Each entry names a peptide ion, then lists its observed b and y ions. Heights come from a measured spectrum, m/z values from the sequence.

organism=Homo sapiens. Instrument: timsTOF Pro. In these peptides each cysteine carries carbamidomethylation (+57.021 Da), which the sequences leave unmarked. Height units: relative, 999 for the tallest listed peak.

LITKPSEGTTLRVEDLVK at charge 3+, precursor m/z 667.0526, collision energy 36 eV
227.175 295 b2
328.223 602 b3
359.265 999 y3
474.292 218 y4
553.371 135 b5
603.335 295 y5
615.856 416 y11++
649.377 250 b12++
723.894 301 y13++
763.433 192 b14++
772.420 948 y14++
820.946 333 b15++
836.467 327 y15++
877.488 243 b16++
886.991 858 y16++
927.515 147 b9
943.533 410 y17++
1072.636 135 y9

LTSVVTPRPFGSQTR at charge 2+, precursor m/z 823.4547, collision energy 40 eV
276.167 232 y2
302.171 660 b3
401.239 392 b4
500.308 820 b5
548.279 178 y5
698.408 196 b7
792.400 535 y7
854.509 999 b8

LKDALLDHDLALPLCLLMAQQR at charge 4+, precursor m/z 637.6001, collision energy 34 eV
303.178 200 y2
357.213 253 b3
385.226 147 b7++
431.236 250 y3
502.273 385 y4
511.269 138 b9++
541.334 229 b5
567.811 212 b10++
603.330 203 b11++
633.314 999 y5
659.872 223 b12++
707.389 29 y12++
708.398 126 b13++
746.398 294 y6
764.940 68 b14++
769.445 109 b7
844.956 159 b15++
859.482 182 y7
906.504 68 b8
947.487 29 y16++
1019.513 129 y8
1205.652 138 b11
1318.737 32 b12

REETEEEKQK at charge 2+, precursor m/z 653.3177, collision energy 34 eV
275.171 999 y2
403.266 597 y3
415.194 161 b3
516.241 850 b4
532.309 758 y4
645.284 413 b5
661.352 769 y5
774.326 436 b6
790.394 838 y6
903.369 471 b7
1031.464 678 b8
1159.523 368 b9

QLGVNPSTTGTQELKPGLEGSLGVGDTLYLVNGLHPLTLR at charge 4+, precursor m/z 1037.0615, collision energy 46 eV
242.150 545 b2
299.171 373 b3
398.240 111 b4
512.283 626 b5
560.335 999 y10++
599.388 394 y5
698.409 565 y12++
736.446 121 y6
754.951 717 y13++
797.415 131 b8
805.475 121 y14++
826.436 434 b16++
849.531 101 y7
891.499 424 y16++
969.544 454 y18++
1020.595 121 y9
1048.037 494 b21++
1119.663 504 y10
1133.090 111 b23++
1182.624 262 b24++
1184.591 636 b12
1296.213 424 y25++

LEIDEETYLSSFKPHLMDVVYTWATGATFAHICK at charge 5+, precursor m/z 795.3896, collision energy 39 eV
243.134 638 b2
307.143 319 y2
356.218 624 b3
420.228 763 y3
438.723 735 y7++
471.245 319 b4
474.242 999 y8++
553.277 541 y10++
557.286 652 y4
588.795 444 y11++
600.288 291 b5
628.324 611 y5
681.835 721 y12++
729.330 291 b6
732.359 291 y13++
775.392 846 y6
830.378 763 b7
876.440 402 y7
947.477 153 y8
1004.498 652 y9
1017.498 846 b17++
1075.012 611 b18++
1105.546 361 y10
1106.525 374 b9
1124.546 527 b19++
1176.583 166 y11
1306.135 333 b22++

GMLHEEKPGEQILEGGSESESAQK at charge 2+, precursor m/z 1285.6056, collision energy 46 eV
346.208 505 y3
433.241 270 y4
562.283 999 y5
568.255 317 b5
697.297 118 b6
825.392 400 b7
865.390 282 y8
979.433 282 y10
1108.509 411 b10
1221.559 247 y12
1236.568 118 b11